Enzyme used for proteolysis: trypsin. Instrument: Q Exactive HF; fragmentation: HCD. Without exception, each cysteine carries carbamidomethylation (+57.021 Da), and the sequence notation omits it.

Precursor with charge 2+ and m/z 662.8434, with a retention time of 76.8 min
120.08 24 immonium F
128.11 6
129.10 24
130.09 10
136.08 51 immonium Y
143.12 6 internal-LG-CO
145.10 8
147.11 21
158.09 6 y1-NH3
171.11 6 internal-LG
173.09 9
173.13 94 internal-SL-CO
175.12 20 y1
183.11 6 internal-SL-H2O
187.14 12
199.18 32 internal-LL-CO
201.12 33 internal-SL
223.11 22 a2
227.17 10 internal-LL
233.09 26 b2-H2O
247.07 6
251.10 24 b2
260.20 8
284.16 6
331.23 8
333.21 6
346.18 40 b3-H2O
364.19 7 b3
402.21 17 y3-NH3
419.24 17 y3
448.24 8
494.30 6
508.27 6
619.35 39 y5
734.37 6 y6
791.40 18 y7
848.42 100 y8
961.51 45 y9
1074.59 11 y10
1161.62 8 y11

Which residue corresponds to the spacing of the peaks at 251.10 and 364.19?
Measured gap 113.09 versus residue mass 113.08: a match to leucine or isoleucine (L/I).

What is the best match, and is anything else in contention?
1. YSLLGGDSLPFR (0.99)

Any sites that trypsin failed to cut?
Count: 0.

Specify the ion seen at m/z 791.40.
mz=791.40; ion=y7; description=the last 7 residues (GDSLPFR), charge 1+

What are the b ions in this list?
b2 and b3.

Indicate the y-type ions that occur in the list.
y1, y3, y5, y6, y7, y8, y9, y10 and y11.